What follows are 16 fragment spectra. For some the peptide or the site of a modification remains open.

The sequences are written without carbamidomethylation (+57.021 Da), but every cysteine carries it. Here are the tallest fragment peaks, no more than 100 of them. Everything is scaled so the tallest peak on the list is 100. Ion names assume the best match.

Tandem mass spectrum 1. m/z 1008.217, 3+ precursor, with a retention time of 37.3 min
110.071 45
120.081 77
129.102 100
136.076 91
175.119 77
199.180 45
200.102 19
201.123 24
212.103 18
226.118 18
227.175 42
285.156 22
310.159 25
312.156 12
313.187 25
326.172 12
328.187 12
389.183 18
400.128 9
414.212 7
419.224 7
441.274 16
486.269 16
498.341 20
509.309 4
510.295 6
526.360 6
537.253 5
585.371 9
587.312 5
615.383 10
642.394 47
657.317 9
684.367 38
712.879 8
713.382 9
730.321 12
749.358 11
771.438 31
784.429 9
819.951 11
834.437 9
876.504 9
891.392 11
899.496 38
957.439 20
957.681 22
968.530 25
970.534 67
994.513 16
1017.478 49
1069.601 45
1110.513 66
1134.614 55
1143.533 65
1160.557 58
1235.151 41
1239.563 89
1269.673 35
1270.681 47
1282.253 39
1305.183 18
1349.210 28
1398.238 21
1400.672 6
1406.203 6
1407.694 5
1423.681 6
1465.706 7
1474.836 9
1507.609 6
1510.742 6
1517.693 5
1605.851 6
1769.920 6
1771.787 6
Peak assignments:
immonium Y	136.076
y1	175.119
a2	199.180
internal PGG	212.103
b2	227.175
y6-NH3 2+	313.187
internal LVD	328.187
b4	441.274
y4	498.341
y5	585.371
y6	642.394
y13-NH3 2+	684.367
y7	771.438
b16 2+	819.951
y8	899.496
b19-H2O 2+	968.530
y9	970.534
y10	1069.601
y24 2+	1235.151
y26 2+	1349.210
Proposed sequence: ILVDLSN(deam)PGGRPALAYESVVAQEGSPILR, very low / ILVDLSNPGGRPALAYESVVAQEGSPILR via the M+1 peak, very low

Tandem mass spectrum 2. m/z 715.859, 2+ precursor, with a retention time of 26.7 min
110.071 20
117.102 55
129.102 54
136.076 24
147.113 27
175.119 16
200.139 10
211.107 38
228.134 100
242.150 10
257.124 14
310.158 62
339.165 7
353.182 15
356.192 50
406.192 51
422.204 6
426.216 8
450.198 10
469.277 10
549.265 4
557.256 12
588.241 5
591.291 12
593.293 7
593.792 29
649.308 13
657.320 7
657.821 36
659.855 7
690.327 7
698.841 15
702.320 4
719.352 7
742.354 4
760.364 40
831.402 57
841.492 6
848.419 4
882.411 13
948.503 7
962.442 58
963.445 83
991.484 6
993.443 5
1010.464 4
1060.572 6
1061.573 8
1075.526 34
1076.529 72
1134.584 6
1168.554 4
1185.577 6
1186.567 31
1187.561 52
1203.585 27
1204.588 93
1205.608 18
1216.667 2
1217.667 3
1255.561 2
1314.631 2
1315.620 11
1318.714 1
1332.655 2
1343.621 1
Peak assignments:
y1-H2O	129.102
y1	147.113
a2	200.139
b2-NH3	211.107
b2	228.134
internal QL	242.150
internal QQ	257.124
b3-NH3	339.165
b3	356.192
y4	406.192
internal AK(bio)	426.216
b4	469.277
internal MAK(bio)	557.256
y9-H2O 2+	593.293
y10-H2O 2+	657.320
y5-H2O	742.354
y5	760.364
y6	831.402
y7	962.442
y8	1075.526
y9-H2O	1185.577
y9-NH3	1186.567
y9	1203.585
Proposed sequence: VQQLMAK(bio)GSDK, high

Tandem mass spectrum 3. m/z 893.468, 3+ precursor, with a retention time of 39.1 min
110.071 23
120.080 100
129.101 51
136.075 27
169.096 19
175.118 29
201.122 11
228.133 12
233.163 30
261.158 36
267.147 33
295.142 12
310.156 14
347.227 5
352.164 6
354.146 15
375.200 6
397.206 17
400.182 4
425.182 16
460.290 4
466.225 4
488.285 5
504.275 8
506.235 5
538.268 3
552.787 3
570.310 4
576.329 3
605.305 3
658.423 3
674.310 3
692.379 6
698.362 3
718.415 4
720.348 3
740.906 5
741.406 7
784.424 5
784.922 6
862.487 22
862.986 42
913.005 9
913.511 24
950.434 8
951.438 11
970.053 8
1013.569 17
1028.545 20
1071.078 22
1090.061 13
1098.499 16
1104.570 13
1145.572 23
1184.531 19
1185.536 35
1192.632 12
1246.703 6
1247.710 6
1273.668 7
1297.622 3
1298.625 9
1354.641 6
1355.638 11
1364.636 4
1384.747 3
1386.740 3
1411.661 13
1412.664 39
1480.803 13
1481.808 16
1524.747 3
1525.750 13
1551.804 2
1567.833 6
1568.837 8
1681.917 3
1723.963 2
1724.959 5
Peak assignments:
immonium H	110.071
immonium F	120.080
y1-H2O	129.101
a2	267.147
b2	295.142
y3	347.227
b3	352.164
b5-H2O	506.235
y5	576.329
b6-H2O	605.305
y7	718.415
y14 2+	741.406
y15 2+	784.922
y19 2+	1028.545
y21-H2O 2+	1104.570
y23 2+	1192.632
y13	1384.747
y14	1481.808
y15-NH3	1551.804
y15	1568.837
y16	1681.917
Proposed sequence: FFGTAVTCLLSPHSQ(deam)VLTAATQSLK, low

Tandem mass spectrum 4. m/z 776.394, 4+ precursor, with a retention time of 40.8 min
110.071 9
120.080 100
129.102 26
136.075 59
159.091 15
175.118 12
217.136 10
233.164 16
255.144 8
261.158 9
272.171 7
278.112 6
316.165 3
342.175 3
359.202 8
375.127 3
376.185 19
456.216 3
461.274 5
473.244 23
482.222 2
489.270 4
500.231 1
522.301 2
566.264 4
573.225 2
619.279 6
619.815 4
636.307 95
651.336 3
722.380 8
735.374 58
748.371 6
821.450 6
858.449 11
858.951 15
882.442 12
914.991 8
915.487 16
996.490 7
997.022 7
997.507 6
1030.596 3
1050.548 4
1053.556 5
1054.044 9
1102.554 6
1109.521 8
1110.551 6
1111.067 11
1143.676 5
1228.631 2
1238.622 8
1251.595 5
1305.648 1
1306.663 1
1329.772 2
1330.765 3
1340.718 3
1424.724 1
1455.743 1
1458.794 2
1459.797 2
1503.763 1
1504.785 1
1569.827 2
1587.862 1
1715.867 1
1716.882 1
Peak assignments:
immonium F	120.080
immonium Y	136.075
immonium W	159.091
y1	175.118
a2	233.164
y2-NH3	255.144
b2	261.158
y2	272.171
internal YN	278.112
y3-NH3	342.175
y3	359.202
b3	376.185
y4-NH3	456.216
a4	461.274
y4	473.244
b4	489.270
y5-NH3	619.279
y5	636.307
y6	735.374
b14 2+	858.951
y7	882.442
b15 2+	915.487
y8	996.490
b16 2+	997.022
b9	1030.596
b17 2+	1054.044
b18-NH3 2+	1102.554
y9	1110.551
b18 2+	1111.067
b10	1143.676
b21-H2O 2+	1306.663
b11	1329.772
b11 M+1	1330.765
b24-H2O 2+	1455.743
b12	1458.794
b12 M+1	1459.797
b13-H2O	1569.827
b13	1587.862
b14	1716.882
Proposed sequence: IFDIKDGKLLWEQ(deam)ELYNNFVYNSPR, high

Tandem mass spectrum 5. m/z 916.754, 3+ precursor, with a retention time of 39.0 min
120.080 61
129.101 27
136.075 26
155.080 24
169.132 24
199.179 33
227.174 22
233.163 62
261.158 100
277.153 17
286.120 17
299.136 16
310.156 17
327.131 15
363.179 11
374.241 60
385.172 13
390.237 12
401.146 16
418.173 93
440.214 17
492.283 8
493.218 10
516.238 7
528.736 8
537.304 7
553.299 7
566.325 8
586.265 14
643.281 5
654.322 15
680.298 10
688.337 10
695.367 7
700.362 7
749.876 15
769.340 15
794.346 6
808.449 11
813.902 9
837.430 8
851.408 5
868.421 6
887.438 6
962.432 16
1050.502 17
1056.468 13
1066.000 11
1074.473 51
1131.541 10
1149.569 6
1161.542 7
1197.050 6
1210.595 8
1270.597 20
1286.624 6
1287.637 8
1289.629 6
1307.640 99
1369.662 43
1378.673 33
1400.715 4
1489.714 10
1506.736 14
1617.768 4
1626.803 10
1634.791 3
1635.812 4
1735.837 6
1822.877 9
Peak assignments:
immonium F	120.080
immonium Y	136.075
internal PGM	286.120
b5 2+	385.172
y4-NH3	401.146
y4	418.173
b7-H2O 2+	493.218
b8-H2O 2+	528.736
y6	586.265
y7	643.281
internal PSSFNF	680.298
b5	769.340
b8-H2O	1056.468
b8	1074.473
b10	1270.597
b11	1369.662
Proposed sequence: HGGYK(bio)FSAPVVPSSFNFGGPAPGMN, low

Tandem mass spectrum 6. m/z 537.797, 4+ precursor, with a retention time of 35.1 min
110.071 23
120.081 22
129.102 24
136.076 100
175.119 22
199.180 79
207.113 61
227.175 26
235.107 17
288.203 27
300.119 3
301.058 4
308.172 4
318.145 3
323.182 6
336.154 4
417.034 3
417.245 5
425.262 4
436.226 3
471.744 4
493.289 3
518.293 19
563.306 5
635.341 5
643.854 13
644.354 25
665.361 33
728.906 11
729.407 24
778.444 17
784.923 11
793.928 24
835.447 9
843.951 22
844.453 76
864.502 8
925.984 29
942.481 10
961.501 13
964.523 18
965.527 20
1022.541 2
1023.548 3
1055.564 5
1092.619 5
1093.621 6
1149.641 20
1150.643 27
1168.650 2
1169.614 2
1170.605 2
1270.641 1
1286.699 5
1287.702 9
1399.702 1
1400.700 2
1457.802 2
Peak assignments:
immonium H	110.071
immonium F	120.081
immonium Y	136.076
y1	175.119
a2	199.180
internal AY-CO	207.113
b2	227.175
internal AY	235.107
y2	288.203
internal GLH	308.172
internal AYT-H2O	318.145
internal HGK	323.182
internal AYT	336.154
y3	417.245
y4	518.293
y10-NH3 2+	635.341
y10 2+	643.854
y10 2+ M+1	644.354
y5	665.361
y12 2+	728.906
y12 2+ M+1	729.407
y6	778.444
y14 2+	843.951
y14 2+ M+1	844.453
y7	964.523
y7 M+1	965.527
y8	1092.619
y8 M+1	1093.621
y9	1149.641
y9 M+1	1150.643
y10	1286.699
y10 M+1	1287.702
Proposed sequence: ILAYTEGLHGKWLFTEIR via the M+1 peak, very high

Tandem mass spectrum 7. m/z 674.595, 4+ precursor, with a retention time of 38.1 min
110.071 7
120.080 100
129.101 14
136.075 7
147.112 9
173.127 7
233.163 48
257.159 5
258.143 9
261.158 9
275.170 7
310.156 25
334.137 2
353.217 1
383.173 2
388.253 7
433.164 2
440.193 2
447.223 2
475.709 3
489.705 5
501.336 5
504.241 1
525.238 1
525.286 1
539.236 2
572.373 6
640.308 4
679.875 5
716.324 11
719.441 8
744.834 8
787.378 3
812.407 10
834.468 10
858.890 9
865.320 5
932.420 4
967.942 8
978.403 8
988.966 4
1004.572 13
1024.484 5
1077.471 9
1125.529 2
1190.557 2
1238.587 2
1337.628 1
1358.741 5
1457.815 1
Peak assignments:
immonium H	110.071
immonium F	120.080
y1-H2O	129.101
y1	147.112
a2	233.163
y2-H2O	257.159
y2-NH3	258.143
b2	261.158
y2	275.170
internal DFA	334.137
y3	388.253
internal LDFA	447.223
y4	501.336
internal K(bio)GL	525.286
y5	572.373
internal K(bio)GLD	640.308
y10 2+	679.875
y6	719.441
y20 3+	812.407
y7	834.468
b16 2+	988.966
y9	1004.572
b12	1337.628
y10	1358.741
y11	1457.815
Proposed sequence: FLGGDMEHTHLVK(bio)GLDFALLQK, high

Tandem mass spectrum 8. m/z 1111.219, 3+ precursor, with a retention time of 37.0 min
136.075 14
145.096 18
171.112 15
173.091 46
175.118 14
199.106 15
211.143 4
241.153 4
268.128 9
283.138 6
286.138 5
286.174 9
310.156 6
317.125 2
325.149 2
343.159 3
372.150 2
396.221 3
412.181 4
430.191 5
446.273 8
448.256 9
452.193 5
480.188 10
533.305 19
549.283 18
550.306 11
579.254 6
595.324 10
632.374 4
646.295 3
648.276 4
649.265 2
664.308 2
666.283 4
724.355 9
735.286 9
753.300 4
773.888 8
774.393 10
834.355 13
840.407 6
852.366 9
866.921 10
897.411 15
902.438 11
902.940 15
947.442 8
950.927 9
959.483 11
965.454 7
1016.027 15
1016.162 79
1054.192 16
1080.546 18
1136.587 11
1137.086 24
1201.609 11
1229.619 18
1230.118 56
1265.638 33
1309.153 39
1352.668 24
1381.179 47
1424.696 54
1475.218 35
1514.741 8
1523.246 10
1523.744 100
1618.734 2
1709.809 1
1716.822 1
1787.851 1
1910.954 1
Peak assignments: nothing assigned
Proposed sequence: none found

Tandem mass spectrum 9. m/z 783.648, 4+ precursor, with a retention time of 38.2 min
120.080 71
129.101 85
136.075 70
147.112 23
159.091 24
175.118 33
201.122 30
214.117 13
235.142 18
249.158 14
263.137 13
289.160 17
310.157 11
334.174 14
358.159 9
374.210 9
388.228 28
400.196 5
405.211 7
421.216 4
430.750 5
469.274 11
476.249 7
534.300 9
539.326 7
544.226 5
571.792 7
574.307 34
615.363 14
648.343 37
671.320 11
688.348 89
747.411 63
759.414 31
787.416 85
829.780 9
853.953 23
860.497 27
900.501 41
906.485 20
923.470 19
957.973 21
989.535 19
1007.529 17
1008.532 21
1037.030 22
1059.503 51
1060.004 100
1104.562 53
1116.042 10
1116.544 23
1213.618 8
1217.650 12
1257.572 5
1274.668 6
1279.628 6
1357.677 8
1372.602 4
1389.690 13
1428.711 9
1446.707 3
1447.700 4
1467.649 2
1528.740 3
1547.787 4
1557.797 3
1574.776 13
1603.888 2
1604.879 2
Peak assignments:
immonium Y	136.075
immonium W	159.091
y1	175.118
internal NV	214.117
y2	289.160
internal LED	358.159
b6 2+	374.210
y3	388.228
internal VNW	400.196
b3	421.216
b7 2+	430.750
b4	534.300
y4	574.307
b5	648.343
y5-NH3	671.320
y5	688.348
b6	747.411
y6	787.416
b7	860.497
y7	900.501
b8	989.535
b19 2+	1059.503
b19 2+ M+1	1060.004
b9	1104.562
b20 2+	1116.042
b20 2+ M+1	1116.544
b10	1217.650
b11	1274.668
y11	1357.677
b12	1389.690
y12	1428.711
b13	1446.707
b13 M+1	1447.700
b14	1574.776
Proposed sequence: RYTLNVLEDLGDGQKANDDIIVNWVNR via the M+1 peak, moderate / RYTLNVLEDLGDGQ(deam)KANDDIIVNWVNR, very low / RYTLNVLEDLGDGQKAN(deam)DDIIVNWVNR, very low

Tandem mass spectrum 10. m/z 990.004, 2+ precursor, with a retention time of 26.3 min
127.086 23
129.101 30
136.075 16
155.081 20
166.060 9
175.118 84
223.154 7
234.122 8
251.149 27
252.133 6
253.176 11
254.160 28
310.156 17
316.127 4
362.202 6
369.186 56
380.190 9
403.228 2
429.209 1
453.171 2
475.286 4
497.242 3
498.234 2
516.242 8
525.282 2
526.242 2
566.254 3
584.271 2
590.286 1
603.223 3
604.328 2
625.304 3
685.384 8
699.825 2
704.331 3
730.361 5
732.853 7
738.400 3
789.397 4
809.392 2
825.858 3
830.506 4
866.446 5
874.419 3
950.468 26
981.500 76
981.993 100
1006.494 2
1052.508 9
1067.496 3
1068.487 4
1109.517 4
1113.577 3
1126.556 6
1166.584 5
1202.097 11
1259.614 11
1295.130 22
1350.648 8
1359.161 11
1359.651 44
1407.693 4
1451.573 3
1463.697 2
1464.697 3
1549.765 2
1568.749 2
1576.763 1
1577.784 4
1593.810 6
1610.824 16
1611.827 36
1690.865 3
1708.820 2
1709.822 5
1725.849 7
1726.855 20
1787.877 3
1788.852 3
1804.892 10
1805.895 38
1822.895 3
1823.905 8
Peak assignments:
y1	175.118
b2	254.160
b3	369.186
y3	403.228
b4	497.242
internal GK(bio)I	525.282
b5	625.304
b7	866.446
p-NH3 2+	981.500
p-NH3 2+ M+1	981.993
b9	1052.508
b10	1109.517
b11	1463.697
b11 M+1	1464.697
y12-NH3	1593.810
y12	1610.824
y13-NH3	1708.820
y13	1725.849
b14-NH3	1787.877
b14	1804.892
y14	1822.895
Proposed sequence: RPDQQLQGEGK(bio)IIDR, high

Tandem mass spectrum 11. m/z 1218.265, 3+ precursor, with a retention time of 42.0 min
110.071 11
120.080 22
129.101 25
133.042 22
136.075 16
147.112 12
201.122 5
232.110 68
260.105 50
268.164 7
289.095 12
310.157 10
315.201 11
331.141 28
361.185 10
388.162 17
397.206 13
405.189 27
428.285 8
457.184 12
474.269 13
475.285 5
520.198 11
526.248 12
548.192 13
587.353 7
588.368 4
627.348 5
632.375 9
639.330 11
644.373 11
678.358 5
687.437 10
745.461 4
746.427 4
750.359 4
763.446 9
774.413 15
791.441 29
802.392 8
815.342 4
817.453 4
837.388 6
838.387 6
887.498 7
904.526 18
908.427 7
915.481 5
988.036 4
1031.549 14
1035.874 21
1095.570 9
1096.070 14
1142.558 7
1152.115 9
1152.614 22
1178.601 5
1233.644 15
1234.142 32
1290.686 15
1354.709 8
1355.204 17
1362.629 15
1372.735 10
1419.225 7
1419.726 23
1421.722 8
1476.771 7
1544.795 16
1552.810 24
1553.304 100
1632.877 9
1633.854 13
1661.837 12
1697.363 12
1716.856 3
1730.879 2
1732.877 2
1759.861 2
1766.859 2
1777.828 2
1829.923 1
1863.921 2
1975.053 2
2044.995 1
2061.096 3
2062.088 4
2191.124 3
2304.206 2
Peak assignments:
immonium F	120.080
y1-H2O	129.101
a1	133.042
immonium Y	136.075
y1	147.112
internal IS	201.122
a2	232.110
b2	260.105
internal PGL	268.164
internal AGC	289.095
b3	331.141
b4	388.162
internal PGLE	397.206
y4	475.285
a5	520.198
internal PGLEE	526.248
b5	548.192
y5	588.368
y12-NH3 2+	678.358
y6	687.437
b8	815.342
y17 2+	988.036
y18 2+	1031.549
y19 2+	1096.070
y20 2+	1152.614
y21 2+	1234.142
y22 2+	1290.686
y12-H2O	1354.709
y23 2+	1355.204
y12	1372.735
y24 2+	1419.726
y27-NH3 2+	1544.795
y27 2+	1553.304
y14	1632.877
y29 2+	1661.837
y30 2+	1697.363
y17	1975.053
y18	2062.088
y19	2191.124
y20	2304.206
Proposed sequence: CVAGCPGLEELYLESN(deam)NIFISERPTDVLQTVK, low / CVAGCPGLEELYLESNN(deam)IFISERPTDVLQTVK, low

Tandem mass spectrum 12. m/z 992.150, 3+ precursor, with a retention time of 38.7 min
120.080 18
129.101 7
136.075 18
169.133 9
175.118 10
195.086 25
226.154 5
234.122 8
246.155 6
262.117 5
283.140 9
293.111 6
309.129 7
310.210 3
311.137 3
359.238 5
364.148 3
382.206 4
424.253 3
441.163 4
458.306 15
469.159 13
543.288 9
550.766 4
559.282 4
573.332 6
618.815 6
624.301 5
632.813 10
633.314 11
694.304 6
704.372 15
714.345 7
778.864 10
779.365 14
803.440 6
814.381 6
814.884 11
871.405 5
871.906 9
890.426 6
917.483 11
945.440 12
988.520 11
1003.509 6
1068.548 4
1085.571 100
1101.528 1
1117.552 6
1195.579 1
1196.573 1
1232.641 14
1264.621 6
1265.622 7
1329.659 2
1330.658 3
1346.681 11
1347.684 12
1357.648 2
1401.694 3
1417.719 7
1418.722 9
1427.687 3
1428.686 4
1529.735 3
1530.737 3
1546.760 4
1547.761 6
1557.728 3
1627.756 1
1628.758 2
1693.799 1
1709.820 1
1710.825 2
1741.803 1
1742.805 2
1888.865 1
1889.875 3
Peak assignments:
immonium F	120.080
immonium Y	136.075
y1	175.118
b2	195.086
internal PK	226.154
internal NF-CO	234.122
y2	246.155
internal NF	262.117
internal PAN	283.140
internal YE	293.111
b3	309.129
internal PVL	310.210
internal FY	311.137
y3	359.238
internal YEA	364.148
internal PANV	382.206
internal PVLN	424.253
a4	441.163
y4	458.306
b4	469.159
y10 2+	543.288
b10-NH3 2+	550.766
b10 2+	559.282
y5	573.332
b11-NH3 2+	624.301
b11 2+	632.813
b11 2+ M+1	633.314
b6	694.304
y6	704.372
b12 2+	714.345
b13 2+	778.864
b13 2+ M+1	779.365
y7	803.440
b14 2+	814.381
b14 2+ M+1	814.884
b15 2+	871.405
b15 2+ M+1	871.906
b8	890.426
y8	917.483
y9	988.520
b9	1003.509
y10-NH3	1068.548
y10	1085.571
b10	1117.552
y11	1232.641
b11	1264.621
b11 M+1	1265.622
y12-NH3	1329.659
y12-NH3 M+1	1330.658
y12	1346.681
y12 M+1	1347.684
y13	1417.719
y13 M+1	1418.722
b12	1427.687
b12 M+1	1428.686
y14-NH3	1529.735
y14-NH3 M+1	1530.737
y14	1546.760
y14 M+1	1547.761
b14	1627.756
b14 M+1	1628.758
y15	1709.820
y15 M+1	1710.825
b15	1741.803
b15 M+1	1742.805
b16	1888.865
b16 M+1	1889.875
Proposed sequence: GHNCPKPVLNFYEANFPANVMDVIAR via the M+1 peak, high

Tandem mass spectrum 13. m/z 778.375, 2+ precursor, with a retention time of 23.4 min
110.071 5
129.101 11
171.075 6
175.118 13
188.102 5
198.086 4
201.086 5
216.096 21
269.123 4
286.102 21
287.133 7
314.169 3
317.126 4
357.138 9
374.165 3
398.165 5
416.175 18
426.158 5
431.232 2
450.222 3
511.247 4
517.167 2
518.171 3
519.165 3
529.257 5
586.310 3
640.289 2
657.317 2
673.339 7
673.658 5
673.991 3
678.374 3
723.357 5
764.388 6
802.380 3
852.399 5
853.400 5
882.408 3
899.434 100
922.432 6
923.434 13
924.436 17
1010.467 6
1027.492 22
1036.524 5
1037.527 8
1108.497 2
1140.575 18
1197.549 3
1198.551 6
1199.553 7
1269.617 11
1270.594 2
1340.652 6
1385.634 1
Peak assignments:
y1	175.118
a2	188.102
b2-H2O	198.086
internal AE	201.086
b2	216.096
b3-H2O	269.123
b3	287.133
internal AEL	314.169
b4-H2O	398.165
b4	416.175
y6 2+	450.222
b5-H2O	511.247
b5	529.257
y3	586.310
b6-NH3	640.289
b6	657.317
y4	673.339
y5	802.380
y6-NH3	882.408
y6	899.434
y7-NH3	1010.467
y7	1027.492
y8	1140.575
y9	1269.617
y10	1340.652
Proposed sequence: NTAELQPESGK(bio)R, high

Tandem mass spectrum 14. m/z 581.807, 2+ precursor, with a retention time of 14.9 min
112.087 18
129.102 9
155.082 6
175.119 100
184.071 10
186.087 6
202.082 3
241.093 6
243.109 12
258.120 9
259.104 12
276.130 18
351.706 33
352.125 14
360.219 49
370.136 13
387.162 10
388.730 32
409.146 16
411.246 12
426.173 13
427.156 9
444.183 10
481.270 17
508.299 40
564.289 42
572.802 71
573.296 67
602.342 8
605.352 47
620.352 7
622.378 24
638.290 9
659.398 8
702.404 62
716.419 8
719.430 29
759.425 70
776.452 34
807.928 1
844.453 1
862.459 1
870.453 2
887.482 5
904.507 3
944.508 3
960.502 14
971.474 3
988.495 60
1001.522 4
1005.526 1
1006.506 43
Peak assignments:
immonium R-NH3	112.087
internal GP	155.082
y1	175.119
b3-H2O	184.071
internal GQ	186.087
b3	202.082
b4-H2O	241.093
internal GGQ	243.109
b4	259.104
y6-NH3 2+	351.706
y6 2+	360.219
b5-NH3	370.136
b5	387.162
y7 2+	388.730
y3-NH3	411.246
b6-H2O	426.173
b6-NH3	427.156
b6	444.183
y9 2+	481.270
y4-NH3	508.299
p-H2O 2+	572.802
p-NH3 2+	573.296
y5-NH3	605.352
y5	622.378
b8	638.290
y6-NH3	702.404
y6	719.430
y7-NH3	759.425
y7	776.452
y8-NH3	887.482
y8	904.507
y9-NH3	944.508
a11	960.502
b11-NH3	971.474
b11	988.495
y10-NH3	1001.522
Proposed sequence: GSGGQGPPPPRR, very high

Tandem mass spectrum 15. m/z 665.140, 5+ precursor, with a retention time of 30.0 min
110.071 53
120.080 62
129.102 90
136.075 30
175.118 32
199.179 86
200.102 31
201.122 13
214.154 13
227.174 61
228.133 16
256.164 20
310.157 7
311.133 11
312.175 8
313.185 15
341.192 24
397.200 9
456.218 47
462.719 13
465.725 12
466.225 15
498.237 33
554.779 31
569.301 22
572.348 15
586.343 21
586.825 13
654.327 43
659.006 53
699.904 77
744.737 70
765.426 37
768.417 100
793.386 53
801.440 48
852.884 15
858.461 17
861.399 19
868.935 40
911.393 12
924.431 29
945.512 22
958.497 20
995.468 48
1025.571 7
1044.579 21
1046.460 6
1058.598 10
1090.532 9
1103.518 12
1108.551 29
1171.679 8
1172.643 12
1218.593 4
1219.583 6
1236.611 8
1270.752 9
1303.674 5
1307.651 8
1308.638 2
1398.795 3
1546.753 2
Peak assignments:
immonium H	110.071
immonium F	120.080
y1-H2O	129.102
a2	199.179
internal QA	200.102
b2	227.174
internal VQ	228.133
internal AQL	313.185
y3	341.192
y7 2+	397.200
y4	456.218
y8 2+	462.719
y9 2+	498.237
y10 2+	554.779
y5	569.301
b10 2+	586.343
y12 2+	654.327
b12 2+	699.904
b13 2+	765.426
y7	793.386
y16-NH3 2+	852.884
b15 2+	858.461
y16 2+	861.399
y8	924.431
y9	995.468
b9	1058.598
y10-H2O	1090.532
y10	1108.551
b10	1171.679
y11-H2O	1218.593
y11-NH3	1219.583
y11	1236.611
b11	1270.752
y12	1307.651
b12	1398.795
Proposed sequence: ILFNKKENALVQMADGNQAQLAMSHLN(deam)GHK, very high

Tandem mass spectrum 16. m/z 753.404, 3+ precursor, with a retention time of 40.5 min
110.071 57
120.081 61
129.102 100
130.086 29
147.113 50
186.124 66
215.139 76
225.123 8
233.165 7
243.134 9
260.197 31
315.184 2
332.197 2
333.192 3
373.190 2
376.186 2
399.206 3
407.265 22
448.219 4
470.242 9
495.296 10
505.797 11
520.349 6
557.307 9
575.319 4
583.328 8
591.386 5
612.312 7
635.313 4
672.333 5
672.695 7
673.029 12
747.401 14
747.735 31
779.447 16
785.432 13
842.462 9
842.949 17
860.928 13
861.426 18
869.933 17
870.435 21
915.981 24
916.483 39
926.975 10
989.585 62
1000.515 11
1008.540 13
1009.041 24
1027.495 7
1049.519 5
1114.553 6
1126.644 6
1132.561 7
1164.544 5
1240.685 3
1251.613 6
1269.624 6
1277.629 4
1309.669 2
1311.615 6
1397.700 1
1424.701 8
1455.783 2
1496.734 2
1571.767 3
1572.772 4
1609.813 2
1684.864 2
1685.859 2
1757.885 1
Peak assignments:
immonium H	110.071
immonium F	120.081
y1-H2O	129.102
y1-NH3	130.086
y1	147.113
internal GK	186.124
a2	215.139
b2-H2O	225.123
b2	243.134
y2	260.197
internal AIF	332.197
internal GKF	333.192
internal LGMA	373.190
internal FDL	376.186
internal PLGM	399.206
y3	407.265
internal GKFD	448.219
internal PLGMA	470.242
y9 2+	495.296
y4	520.349
b5-H2O	557.307
b5	575.319
internal PLGMAI	583.328
y5	591.386
b11 2+	635.313
b6-H2O	672.333
y18 3+	672.695
y18 3+ M+1	673.029
p-H2O 3+	747.401
p-NH3 3+	747.735
y7	779.447
b16-H2O 2+	860.928
b16-NH3 2+	861.426
b16 2+	869.933
b16 2+ M+1	870.435
y16 2+	915.981
y16 2+ M+1	916.483
y9	989.585
b9-H2O	1000.515
y18 2+	1008.540
y18 2+ M+1	1009.041
b10-H2O	1114.553
y10	1126.644
b10	1132.561
y11	1240.685
b11-H2O	1251.613
b11	1269.624
y13	1455.783
Proposed sequence: EIGKFDLSQNHPLGMAIFLK, very high

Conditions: The analysed material came from Homo sapiens. Digestion was done with trypsin. The peptide ions were fragmented by HCD.